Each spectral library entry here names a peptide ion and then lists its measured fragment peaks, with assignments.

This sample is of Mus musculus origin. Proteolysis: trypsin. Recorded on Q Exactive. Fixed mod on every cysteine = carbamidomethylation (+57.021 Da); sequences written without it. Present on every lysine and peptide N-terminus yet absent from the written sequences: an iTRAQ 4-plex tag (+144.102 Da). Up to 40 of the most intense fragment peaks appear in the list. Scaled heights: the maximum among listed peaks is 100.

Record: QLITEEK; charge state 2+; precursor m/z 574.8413
110.07: 8 | 133.04: 8 | 145.11: 33 intact tag | 158.09: 6 | 163.12: 9
175.12: 29 | 218.16: 7 | 228.18: 8 | 232.14: 7 | 245.17: 6 a1
246.16: 16 | 272.17: 14 | 273.17: 26 b1 | 291.21: 56 y1 | 304.16: 23
344.20: 11 | 345.23: 9 | 386.25: 18 b2 | 388.27: 100 | 402.25: 12 y2-H2O
420.26: 23 y2 | 428.26: 14 | 431.24: 8 | 446.27: 8 | 457.25: 9
460.25: 6 | 475.27: 13 | 499.34: 8 b3 | 531.29: 7 y3-H2O | 549.30: 13 y3
566.33: 8 p-NH3^2+ | 634.28: 6 | 650.35: 30 y4 | 761.42: 10 | 763.44: 15 y5
815.43: 8 | 876.52: 14 y6 | 987.55: 11 | 1003.50: 10 | 1004.59: 18
Assignment confidence: very strong

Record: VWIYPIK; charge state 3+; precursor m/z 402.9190
110.07: 2 | 119.05: 7 | 120.08: 2 | 130.07: 3 | 136.08: 100 imm. Y
145.11: 14 intact tag | 145.11: 2 | 158.09: 1 | 159.09: 3 imm. W | 175.12: 3
183.15: 11 | 198.13: 7 | 201.63: 2 | 216.18: 7 a1 | 217.13: 3
228.18: 2 | 235.67: 2 | 244.18: 22 b1 | 246.19: 4 | 251.18: 6 y3^2+
255.15: 1 | 258.18: 3 | 265.15: 1 | 272.18: 1 | 288.20: 4
289.21: 4 | 291.21: 73 y1 | 301.20: 3 | 305.16: 2 | 318.23: 3
359.20: 2 | 386.27: 1 | 386.29: 2 y2-H2O | 414.28: 5 | 430.26: 30 b2
447.28: 2 | 499.35: 2 | 501.35: 33 y3 | 515.35: 8 a3 | 543.34: 16 b3
Assignment confidence: strong

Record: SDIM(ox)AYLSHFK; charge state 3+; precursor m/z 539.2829
110.07: 34 imm. H | 120.08: 100 imm. F | 136.08: 68 imm. Y | 145.11: 25 intact tag | 159.09: 29
175.12: 31 | 233.13: 9 | 258.19: 16 | 288.17: 13 y3^2+ | 291.21: 81 y1
334.70: 22 | 347.17: 14 b2 | 348.69: 12 | 357.26: 10 | 402.24: 12
408.23: 11 | 420.26: 19 | 438.28: 53 y2 | 458.27: 25 | 460.25: 16 b3
487.24: 15 | 509.26: 16 | 514.22: 9 | 517.26: 11 | 531.29: 19
541.31: 27 | 543.29: 12 b4-CH4SO | 559.32: 22 | 572.32: 12 | 575.34: 12 y3
590.24: 14 | 607.29: 18 b4 | 614.33: 16 b5-CH4SO | 619.24: 8 | 640.38: 14
658.39: 16 | 662.38: 17 y4 | 678.32: 23 b5 | 775.46: 9 y5 | 777.39: 10 b6-CH4SO
Assignment confidence: very strong

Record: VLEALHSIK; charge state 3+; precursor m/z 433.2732
102.06: 4 imm. E | 110.07: 100 imm. H | 120.08: 14 | 136.08: 7 | 144.11: 13
145.11: 25 intact tag | 173.13: 6 | 175.12: 11 | 185.16: 5 | 207.14: 15
216.18: 8 a1 | 225.10: 7 int. HS | 243.13: 5 int. LE | 244.18: 17 b1 | 246.19: 5
291.21: 92 y1 | 292.18: 7 | 305.69: 13 y4-H2O^2+ | 314.17: 7 int. LEA | 314.70: 10 y4^2+
357.26: 11 b2 | 363.21: 13 | 378.25: 5 | 404.30: 39 y2 | 413.23: 8
431.24: 5 | 448.30: 10 | 458.31: 6 a3 | 476.30: 28 | 486.30: 51 b3
491.33: 57 y3 | 501.32: 7 | 508.25: 7 | 557.34: 64 b4 | 589.38: 6
604.38: 5 | 610.38: 6 y4-H2O | 628.39: 9 y4 | 637.29: 5 | 670.43: 8 b5
Assignment confidence: very strong